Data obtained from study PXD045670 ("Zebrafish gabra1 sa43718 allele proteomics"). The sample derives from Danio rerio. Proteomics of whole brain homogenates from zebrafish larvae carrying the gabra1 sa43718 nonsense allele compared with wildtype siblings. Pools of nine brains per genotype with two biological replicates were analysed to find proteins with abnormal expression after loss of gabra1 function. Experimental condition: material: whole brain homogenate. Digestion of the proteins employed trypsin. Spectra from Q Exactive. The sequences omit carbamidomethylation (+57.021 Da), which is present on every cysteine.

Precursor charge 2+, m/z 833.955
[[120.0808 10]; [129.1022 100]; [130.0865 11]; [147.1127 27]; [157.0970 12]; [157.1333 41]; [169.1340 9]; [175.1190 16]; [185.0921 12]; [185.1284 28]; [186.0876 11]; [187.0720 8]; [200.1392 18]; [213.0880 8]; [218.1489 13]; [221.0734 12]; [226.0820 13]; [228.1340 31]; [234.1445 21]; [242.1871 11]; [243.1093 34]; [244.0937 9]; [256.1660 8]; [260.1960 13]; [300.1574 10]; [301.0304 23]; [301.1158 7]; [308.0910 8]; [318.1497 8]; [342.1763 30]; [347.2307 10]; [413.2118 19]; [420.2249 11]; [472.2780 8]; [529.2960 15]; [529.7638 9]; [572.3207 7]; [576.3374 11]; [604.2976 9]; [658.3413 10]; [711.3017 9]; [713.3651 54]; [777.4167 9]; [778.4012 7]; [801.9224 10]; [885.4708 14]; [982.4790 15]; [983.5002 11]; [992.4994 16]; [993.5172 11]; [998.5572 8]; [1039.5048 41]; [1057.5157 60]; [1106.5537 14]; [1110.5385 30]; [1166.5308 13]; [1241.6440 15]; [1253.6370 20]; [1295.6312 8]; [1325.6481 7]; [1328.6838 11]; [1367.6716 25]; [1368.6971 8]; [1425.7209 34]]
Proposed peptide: LKPSGGEINIEGPDIK
Posterior probability: 0.99
PTMs: none
Formula: C73H123N19O25
Share of listed intensity explained: 33%
Bonds covered: 11 of 15
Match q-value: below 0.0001
Measured neutral mass: 1665.895 Da
Order not fixed by the main ion series: G5-E7, N9-I10, P13-D14
Fragment annotation: 129.1022 y1-H2O; 713.3651 y14²⁺; 1425.7209 y14; 147.1127 y1; 529.2960 y5; 1241.6440 y12; 885.4708 y8; 260.1960 y2; 226.0820 int. GGE-H2O; 130.0865 y1-NH3; 1328.6838 y13; 242.1871 b2; 300.1574 int. GEI; 658.3413 y6; 244.0937 int. GGE; 777.4167 y15²⁺; 998.5572 y9; 472.2780 y4